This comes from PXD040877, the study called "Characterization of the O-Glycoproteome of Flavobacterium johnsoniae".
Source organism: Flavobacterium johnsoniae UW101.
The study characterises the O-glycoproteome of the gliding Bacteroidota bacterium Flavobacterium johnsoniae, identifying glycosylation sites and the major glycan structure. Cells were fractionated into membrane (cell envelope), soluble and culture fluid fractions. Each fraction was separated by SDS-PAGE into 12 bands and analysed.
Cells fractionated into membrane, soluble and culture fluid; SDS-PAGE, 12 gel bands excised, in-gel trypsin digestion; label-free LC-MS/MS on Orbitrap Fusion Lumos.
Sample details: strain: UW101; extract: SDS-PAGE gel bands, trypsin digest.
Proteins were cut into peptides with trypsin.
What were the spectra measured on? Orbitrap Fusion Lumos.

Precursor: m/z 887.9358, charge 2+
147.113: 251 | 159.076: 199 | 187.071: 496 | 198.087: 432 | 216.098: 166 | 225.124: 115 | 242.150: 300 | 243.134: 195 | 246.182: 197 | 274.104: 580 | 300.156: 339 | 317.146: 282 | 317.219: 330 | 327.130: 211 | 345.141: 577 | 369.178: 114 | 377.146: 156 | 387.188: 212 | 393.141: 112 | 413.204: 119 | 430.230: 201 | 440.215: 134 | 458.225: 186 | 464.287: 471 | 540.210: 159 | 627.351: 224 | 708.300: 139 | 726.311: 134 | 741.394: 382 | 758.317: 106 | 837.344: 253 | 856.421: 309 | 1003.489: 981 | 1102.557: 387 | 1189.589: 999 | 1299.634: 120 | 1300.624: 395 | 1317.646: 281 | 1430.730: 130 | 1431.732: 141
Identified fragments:
1189.59 → y10
1003.49 → y8
274.10 → internal-SGE
345.14 → b4
187.07 → internal-GE
464.29 → y4
198.09 → b3-H2O
1300.62 → y11-NH3
1102.56 → y9
741.39 → y6
300.16 → internal-GEL
317.22 → y3
856.42 → y7
242.15 → internal-LQ
317.15 → a4
1317.65 → y11
147.11 → y1
627.35 → y5
387.19 → internal-SGEL
327.13 → b4-H2O
430.23 → a5
159.08 → b2
246.18 → y2
243.13 → internal-EL
458.23 → b5
216.10 → b3
540.21 → internal-FDNY
377.15 → internal-FDN
1431.73 → y12 iso1
440.22 → b5-H2O
1430.73 → y12
1299.63 → y11-H2O
225.12 → internal-EL-H2O
393.14 → internal-DNY
Sequence: ASGELQSVFDNYFAVK
Reliability: 99%
Also possible: none in contention
PTMs: none
Calculated mass: 1773.8574 Da
Bond coverage: 14 of 15
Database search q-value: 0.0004
Organism: Flavobacterium johnsoniae
Neutral mass: 1773.857 Da
Cleavage: one end was not made by the enzyme